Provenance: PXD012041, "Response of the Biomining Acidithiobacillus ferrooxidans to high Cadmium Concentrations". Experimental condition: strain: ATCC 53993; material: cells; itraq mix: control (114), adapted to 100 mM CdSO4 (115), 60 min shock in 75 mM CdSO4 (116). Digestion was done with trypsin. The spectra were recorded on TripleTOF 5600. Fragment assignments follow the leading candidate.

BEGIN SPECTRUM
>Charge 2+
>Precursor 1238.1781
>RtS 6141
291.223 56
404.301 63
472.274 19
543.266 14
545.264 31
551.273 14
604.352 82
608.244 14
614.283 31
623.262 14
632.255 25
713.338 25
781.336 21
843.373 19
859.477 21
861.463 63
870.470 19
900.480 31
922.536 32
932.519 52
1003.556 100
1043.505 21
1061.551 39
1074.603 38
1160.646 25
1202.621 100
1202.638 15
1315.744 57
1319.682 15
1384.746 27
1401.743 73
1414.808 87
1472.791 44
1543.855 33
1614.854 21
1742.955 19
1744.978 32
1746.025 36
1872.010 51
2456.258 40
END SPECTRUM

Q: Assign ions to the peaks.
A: {"1003.556": "b7", "1414.808": "b11", "1401.743": "y12", "861.463": "y7", "404.301": "y2", "1315.744": "b10", "932.519": "y8", "1872.010": "b16", "1472.791": "y13", "1061.551": "y9", "1074.603": "b8", "1543.855": "b12", "922.536": "y15^2", "1744.978": "y14", "614.283": "b5-18", "545.264": "b4", "1384.746": "y12-17", "1160.646": "y10", "1742.955": "b15", "1202.638": "b9"}

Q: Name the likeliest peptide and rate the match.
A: [+144.1021]-AEAESVK[+144.1021]AQLVEAGAEAEIK[+144.1021]
Confidence in the match: confident
Could also be: nothing close

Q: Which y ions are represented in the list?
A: y2, y7, y8, y9, y10, y12, y13, y14 and y15.

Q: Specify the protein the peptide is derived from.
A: Large ribosomal subunit protein bL12 (rplL, B5ELX1), residues 109 to 128.

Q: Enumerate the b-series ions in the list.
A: b4, b7, b8, b9, b10, b11, b12, b15 and b16.